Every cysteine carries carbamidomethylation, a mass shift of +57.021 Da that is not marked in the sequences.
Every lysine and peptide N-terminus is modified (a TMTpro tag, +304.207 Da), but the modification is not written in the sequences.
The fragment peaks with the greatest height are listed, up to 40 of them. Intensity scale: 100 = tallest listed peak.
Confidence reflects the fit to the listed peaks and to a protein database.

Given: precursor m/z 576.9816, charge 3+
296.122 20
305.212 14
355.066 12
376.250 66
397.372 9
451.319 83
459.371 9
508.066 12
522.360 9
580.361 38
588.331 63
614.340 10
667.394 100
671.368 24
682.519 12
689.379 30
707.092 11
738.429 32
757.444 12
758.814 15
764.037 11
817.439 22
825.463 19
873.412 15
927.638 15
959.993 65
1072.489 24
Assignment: APDTQSSASEK [confident]
Modifications: only the fixed ones; Elemental formula: C60[13C]14H123N15[15N]4O27; Precursor error: +2.5 ppm; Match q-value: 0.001; Protein: rRNA-processing protein UTP23 homolog (UTP23, Q9BRU9); Location: 214-224; Measured neutral mass: 1727.923 Da; Order not shown by the fragments: P2-D3
Labelled peaks:
305.212 → whole tag
376.250 → b1
451.319 → y1
580.361 → y2
588.331 → b3
667.394 → y3
671.368 → b4-H2O
689.379 → b4
738.429 → y4
817.439 → b5
825.463 → y5

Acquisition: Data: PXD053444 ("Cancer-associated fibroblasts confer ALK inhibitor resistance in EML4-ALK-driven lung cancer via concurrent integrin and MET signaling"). This sample is of Homo sapiens origin. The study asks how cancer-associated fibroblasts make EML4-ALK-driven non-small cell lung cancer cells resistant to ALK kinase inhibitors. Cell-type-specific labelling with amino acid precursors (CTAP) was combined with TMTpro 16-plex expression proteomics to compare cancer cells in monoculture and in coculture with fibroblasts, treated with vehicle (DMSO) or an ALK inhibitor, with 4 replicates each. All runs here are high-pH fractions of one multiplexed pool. Experimental condition: run type: fraction series; extract: whole proteome (no phospho-enrichment); tmt channels: vehicle (DMSO) or ALK inhibitor (AL1), monoculture or coculture with fibroblasts, 4 replicates each; fraction: 08. Peptides were produced with trypsin as the protease. MS/MS acquired on Q Exactive.